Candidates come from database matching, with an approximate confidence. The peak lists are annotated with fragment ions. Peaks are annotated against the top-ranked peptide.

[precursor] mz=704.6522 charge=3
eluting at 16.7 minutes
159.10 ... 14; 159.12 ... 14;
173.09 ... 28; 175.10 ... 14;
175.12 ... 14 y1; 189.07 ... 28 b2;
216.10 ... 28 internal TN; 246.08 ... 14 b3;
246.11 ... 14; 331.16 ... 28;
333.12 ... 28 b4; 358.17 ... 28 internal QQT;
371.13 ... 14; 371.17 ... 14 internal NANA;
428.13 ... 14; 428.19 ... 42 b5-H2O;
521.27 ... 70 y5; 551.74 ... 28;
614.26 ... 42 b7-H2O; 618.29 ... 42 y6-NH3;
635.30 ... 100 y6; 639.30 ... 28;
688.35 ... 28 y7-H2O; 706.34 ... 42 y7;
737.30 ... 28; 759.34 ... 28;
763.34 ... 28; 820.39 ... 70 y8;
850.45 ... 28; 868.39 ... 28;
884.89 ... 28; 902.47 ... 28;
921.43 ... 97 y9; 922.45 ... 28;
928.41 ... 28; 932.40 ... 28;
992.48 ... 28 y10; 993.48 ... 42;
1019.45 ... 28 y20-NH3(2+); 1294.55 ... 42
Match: GMGSIDAMQQTATNANASTSR
Est. probability: 90%
Molecular formula: C81H138N28O34S2 | Bonds covered: 10 of 20 | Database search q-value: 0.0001 | Precursor neutral mass: 2110.935 Da | Residues the ladder does not order: G1-M2, I5-T11, A17-S20

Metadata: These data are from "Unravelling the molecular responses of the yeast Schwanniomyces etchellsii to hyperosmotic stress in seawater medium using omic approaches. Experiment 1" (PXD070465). Experimental condition: organism: Schwanniomyces etchellsii; strain: CECT 11406; material: yeast cells. The enzyme used for digestion was trypsin. Measured on TripleTOF 6600+.